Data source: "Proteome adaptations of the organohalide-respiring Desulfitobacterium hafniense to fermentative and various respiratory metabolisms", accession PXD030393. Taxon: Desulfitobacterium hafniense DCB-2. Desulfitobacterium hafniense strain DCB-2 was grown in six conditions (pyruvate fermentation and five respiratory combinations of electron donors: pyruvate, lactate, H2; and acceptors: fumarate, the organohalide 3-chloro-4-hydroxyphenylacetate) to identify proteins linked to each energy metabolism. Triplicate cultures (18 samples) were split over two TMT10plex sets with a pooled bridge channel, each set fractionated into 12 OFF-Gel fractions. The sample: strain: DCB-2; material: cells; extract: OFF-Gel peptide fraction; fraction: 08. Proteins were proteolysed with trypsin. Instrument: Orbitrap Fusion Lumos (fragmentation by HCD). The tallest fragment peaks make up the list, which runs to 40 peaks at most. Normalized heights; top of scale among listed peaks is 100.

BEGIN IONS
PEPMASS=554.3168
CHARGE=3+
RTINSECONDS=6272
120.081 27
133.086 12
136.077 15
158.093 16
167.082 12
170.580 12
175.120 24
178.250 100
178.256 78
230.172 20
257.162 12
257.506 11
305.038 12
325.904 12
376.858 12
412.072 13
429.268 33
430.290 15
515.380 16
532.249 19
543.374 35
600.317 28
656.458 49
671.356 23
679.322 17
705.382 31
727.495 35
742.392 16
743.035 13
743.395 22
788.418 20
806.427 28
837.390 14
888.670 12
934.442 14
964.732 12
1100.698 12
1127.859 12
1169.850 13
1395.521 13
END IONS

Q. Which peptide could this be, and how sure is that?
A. [+229.1629]-LSLLAPSAFGEGNR
Confidence: 99%

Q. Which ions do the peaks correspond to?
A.
immonium F	120.08
y1-17	158.09
y1	175.12
intact tag	230.17
b2	430.29
a3	515.38
y5	532.25
b3	543.37
b4	656.46
y6	679.32
b5	727.50
y8	837.39
y9	934.44

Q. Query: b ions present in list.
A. b2, b3, b4 and b5.

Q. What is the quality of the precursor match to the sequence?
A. Taking 554.3122 as the calculated m/z, the error equals +8.3 ppm.